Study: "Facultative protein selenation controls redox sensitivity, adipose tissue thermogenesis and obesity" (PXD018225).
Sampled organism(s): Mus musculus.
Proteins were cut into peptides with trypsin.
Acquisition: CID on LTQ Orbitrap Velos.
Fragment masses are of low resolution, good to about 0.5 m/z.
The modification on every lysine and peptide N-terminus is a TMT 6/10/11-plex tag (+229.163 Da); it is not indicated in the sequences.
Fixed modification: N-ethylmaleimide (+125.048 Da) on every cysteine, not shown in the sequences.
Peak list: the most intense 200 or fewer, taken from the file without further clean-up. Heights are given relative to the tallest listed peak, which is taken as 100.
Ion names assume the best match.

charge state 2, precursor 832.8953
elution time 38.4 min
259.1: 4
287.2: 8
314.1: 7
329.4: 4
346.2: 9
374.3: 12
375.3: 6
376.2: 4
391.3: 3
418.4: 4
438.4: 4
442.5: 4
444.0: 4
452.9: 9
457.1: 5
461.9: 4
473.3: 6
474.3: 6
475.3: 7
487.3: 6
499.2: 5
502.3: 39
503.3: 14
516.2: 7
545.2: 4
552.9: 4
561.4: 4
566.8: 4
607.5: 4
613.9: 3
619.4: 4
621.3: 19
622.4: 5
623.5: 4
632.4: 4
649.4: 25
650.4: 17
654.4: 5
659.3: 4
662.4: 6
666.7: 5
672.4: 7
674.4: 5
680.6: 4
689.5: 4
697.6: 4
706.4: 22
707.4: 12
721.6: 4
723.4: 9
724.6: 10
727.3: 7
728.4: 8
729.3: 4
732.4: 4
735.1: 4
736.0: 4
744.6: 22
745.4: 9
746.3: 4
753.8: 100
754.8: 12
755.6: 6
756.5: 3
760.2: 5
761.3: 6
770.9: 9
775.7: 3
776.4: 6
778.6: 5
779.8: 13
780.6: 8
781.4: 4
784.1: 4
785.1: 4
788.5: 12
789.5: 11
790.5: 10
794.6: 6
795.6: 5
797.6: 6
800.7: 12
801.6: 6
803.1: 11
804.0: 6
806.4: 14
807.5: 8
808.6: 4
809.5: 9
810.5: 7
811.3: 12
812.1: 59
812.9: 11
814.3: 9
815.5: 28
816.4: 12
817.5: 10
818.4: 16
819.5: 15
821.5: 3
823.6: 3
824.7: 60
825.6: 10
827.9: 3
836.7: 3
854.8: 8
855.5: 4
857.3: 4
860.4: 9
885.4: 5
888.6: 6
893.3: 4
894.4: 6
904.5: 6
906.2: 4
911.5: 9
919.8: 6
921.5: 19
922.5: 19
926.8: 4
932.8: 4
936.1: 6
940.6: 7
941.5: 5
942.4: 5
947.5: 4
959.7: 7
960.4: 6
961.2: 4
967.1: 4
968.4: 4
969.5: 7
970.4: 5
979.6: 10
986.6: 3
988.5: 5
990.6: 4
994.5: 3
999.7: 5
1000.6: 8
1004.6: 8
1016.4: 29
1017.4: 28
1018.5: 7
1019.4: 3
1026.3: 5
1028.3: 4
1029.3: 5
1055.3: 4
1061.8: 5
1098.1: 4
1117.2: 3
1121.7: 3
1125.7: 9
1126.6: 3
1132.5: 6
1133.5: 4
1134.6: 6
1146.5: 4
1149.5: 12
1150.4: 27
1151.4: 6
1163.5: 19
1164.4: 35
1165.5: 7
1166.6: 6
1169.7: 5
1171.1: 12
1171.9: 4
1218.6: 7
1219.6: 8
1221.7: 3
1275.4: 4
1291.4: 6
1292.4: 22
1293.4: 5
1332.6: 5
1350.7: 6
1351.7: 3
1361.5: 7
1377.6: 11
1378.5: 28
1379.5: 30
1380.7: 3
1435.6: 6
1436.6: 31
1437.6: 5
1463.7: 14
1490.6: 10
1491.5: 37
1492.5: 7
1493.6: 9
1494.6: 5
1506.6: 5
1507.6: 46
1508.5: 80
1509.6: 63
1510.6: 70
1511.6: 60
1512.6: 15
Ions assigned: 1016.4 is y7, 1163.5 is y8 +F, 1378.5 is y10 +SQ, 287.2 is b1 +G, 374.3 is b2 +S, 502.3 is b3 +Q, 649.4 is b4 +F, 706.4 is b5 +G, 921.5 is b7 +QS, 1149.5 is b8 +C, 1377.6 is b9 +C, 1490.6 is b10 +L, 499.2 is y3-NH3, 727.3 is y4-NH3, 814.3 is y5-NH3, 1146.5 is y8-NH3, 1361.5 is y10-NH3, 632.4 is b4-NH3, 346.2 is a2, 474.3 is a3, 621.3 is a4, 806.4 is a6, 503.3 is b3 M+1, 707.4 is b5 M+1, 1379.5 is y10 M+1
Putative peptide: GSQFGQSCCLR
ID confidence: confident, 99%
Lower-ranked matches: -
Formula: C67[13C]4H110N19[15N]O22S2
Cleavages seen: 9 of 10
Source protein: Bifunctional glutamate/proline--tRNA ligase (Eprs1, Q8CGC7)
Protein positions: 329-339
Protein's organism: Mus musculus